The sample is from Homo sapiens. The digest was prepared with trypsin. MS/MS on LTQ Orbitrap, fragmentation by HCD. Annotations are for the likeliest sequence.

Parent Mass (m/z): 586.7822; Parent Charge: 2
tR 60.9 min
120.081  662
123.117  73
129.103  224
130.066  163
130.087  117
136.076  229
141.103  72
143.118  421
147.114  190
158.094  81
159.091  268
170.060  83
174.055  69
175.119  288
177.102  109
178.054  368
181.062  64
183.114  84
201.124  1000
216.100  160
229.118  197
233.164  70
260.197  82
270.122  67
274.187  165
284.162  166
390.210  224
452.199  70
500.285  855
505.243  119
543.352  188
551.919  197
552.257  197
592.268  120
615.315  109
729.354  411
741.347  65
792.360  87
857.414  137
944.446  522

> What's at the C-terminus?
Arginine (R)

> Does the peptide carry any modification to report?
Modifications to report: none.

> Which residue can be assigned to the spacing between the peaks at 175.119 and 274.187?
Gap 99.068: valine (V), residue mass 99.068.

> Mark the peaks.
158.094  y1-17
175.119  y1
201.124  a2
216.100  int(SQ)
229.118  b2
274.187  y2
500.285  y4
615.315  y5
729.354  y6
857.414  y7
944.446  y8

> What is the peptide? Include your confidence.
1. DISQNDPEVR, near certain, 99%

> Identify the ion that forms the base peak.
m/z 201.124 is a2: the first 2 residues (DI), charge 1+, minus CO.

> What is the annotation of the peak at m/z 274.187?
For m/z 274.187, the assignment is y2: the last 2 residues (VR), charge 1+.

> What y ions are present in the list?
y1, y2, y4, y5, y6, y7 and y8.